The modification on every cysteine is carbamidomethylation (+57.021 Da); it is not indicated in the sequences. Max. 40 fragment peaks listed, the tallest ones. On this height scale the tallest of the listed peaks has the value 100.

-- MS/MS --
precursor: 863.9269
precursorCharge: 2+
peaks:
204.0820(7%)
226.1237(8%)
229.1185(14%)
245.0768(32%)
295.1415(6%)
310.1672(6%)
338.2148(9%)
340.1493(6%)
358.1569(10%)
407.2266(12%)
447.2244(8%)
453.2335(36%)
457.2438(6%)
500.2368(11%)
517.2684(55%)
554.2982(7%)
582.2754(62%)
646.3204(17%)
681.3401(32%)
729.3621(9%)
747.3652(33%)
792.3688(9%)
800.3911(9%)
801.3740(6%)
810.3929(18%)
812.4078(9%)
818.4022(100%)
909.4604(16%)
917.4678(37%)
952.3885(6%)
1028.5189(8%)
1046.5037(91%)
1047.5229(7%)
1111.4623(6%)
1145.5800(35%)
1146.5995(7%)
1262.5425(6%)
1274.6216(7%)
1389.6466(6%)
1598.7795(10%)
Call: (pyro)-QLLDEVEVATEPTGSR (secure)
Modifications: cyclisation to pyroglutamate on the N-terminus
Chemical formula: C73H119N19O29
Calculated mass: 1725.8421 Da
Mass error: -1.7 ppm
Matched intensity: 84%
Species: Sus scrofa
Neutral mass: 1725.839 Da
Annotation: 818.4022 (y8); 1046.5037 (y10); 582.2754 (b5); 517.2684 (y5); 917.4678 (y9); 453.2335 (b4); 1145.5800 (y11); 747.3652 (y7); 681.3401 (b6); 245.0768 (DE internal); 810.3929 (b7); 646.3204 (y6); 909.4604 (b8); 229.1185 (LD internal); 500.2368 (y5-17); 1598.7795 (y15-17); 792.3688 (b7-18); 729.3621 (y7-18); 800.3911 (y8-18); 1028.5189 (y10-18); 1274.6216 (y12); 801.3740 (y8-17); 1389.6466 (y13)

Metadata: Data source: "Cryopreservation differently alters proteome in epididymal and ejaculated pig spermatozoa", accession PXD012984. Species: Sus scrofa domesticus. Sample details: material: spermatozoa. Proteins were proteolysed with trypsin. The mass spectrometer used for acquisition was TripleTOF 5600.